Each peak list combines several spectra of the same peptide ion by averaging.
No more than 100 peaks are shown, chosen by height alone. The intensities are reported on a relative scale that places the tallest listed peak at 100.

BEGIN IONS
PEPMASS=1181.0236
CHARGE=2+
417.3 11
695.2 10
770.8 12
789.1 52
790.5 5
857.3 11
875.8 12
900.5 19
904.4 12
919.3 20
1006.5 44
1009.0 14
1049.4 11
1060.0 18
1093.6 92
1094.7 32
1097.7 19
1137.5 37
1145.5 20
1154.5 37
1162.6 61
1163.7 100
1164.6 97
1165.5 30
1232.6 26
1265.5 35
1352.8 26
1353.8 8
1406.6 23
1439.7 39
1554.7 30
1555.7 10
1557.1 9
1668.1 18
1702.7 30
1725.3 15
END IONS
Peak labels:
y3 +ELR 417.3
y7 919.3
y8 +S 1006.5
y9 +S 1093.6
y11 +TA 1265.5
y12 +S 1352.8
y13 +S 1439.7
y14 +D 1554.7
y15 +L 1668.1
b17 1702.7
b8-NH3 790.5
b9-H2O 904.4
y9 isotope 1094.7
y12 isotope 1353.8
Proposed peptides:
1. EGSSFEGLDSSTASSMELEELR, 0.99
PTMs: none
Molecular formula: C96H153N25O42S
Monoisotopic mass: 2360.0326 Da
From protein: Golgin subfamily A member 5 (Golga5, Q3ZU82)
Protein's organism: Rattus norvegicus
Order taken from the database: E1-G7, T12-A13, M16-E17, L18-E19, E20-R22

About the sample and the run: This sample is of Rattus norvegicus origin. How were the ions fragmented? By CID. The fragment scans are low resolution (about ±0.5 m/z).